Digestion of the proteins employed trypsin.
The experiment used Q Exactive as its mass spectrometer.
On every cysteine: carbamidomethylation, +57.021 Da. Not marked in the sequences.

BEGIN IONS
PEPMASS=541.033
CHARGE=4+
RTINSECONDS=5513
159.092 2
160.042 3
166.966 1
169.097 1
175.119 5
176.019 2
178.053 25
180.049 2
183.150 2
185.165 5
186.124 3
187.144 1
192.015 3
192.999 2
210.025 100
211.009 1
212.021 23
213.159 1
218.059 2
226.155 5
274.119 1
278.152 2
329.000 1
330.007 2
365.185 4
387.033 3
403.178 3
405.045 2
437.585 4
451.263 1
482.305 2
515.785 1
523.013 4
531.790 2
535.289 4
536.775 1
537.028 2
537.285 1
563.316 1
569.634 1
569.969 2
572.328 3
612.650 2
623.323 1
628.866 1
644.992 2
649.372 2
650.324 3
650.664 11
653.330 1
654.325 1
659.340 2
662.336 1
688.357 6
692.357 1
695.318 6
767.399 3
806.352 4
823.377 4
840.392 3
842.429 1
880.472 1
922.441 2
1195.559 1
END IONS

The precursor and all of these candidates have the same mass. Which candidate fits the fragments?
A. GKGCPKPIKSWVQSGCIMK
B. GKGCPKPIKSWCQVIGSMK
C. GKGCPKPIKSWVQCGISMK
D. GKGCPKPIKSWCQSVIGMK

Chosen: C (GKGCPKPIKSWVQCGISMK).

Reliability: very high
Interpreted peaks: 695.32 -> y6+ | 535.29 -> y5+ | 365.19 -> y3+ | 823.38 -> y7+ | 806.35 -> y7-NH3+ | 767.40 -> y13++ | 186.12 -> b2+ | 403.18 -> b4+ | 278.15 -> y2+ | 659.34 -> y17+++ | 159.09 -> imm. W | 922.44 -> y8+ | 537.03 -> parent-NH3++++ isotope | 662.34 -> y11++ | 653.33 -> y11-H2O++ | 536.78 -> parent-NH3++++ | 169.10 -> b2-NH3+ | 1195.56 -> y10+ | 842.43 -> b15++